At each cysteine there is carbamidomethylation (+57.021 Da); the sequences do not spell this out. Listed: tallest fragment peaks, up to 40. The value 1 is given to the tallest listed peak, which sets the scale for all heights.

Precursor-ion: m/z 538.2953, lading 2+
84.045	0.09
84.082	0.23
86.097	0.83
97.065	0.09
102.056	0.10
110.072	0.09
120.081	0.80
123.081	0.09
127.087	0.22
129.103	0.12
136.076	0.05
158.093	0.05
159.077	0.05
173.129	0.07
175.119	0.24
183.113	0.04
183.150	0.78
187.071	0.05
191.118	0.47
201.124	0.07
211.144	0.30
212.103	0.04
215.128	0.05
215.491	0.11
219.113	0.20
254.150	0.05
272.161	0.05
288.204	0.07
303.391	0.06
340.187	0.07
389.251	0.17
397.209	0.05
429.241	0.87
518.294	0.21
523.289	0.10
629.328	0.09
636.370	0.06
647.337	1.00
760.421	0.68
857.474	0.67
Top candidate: FAPLEETLR (0.99)
Modifications: none | Elemental formula: C49H78N12O15 | Mass error: +4.7 ppm | Explained intensity: 82% | Bonds covered: 7 of 8 | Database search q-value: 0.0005 | Stretches of unproven order: F1-A2
Assigned peaks: 84.045 (imm E-H2O); 86.097 (imm L/I); 102.056 (imm E); 120.081 (imm F); 158.093 (y1-NH3); 175.119 (y1); 183.150 (internal-PL-CO); 191.118 (a2); 211.144 (internal-PL); 219.113 (b2); 288.204 (y2); 340.187 (internal-PLE); 389.251 (y3); 429.241 (y7^2+); 518.294 (y4); 629.328 (y5-H2O); 647.337 (y5); 760.421 (y6); 857.474 (y7)

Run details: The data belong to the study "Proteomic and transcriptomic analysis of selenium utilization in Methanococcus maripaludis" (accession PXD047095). Organism(s): Methanococcus maripaludis. Experimental condition: strain: JJ (DSM 2067); genome: CP026606; material: cells; medium: McSe medium. The protease here was trypsin. Setup: Q Exactive, HCD.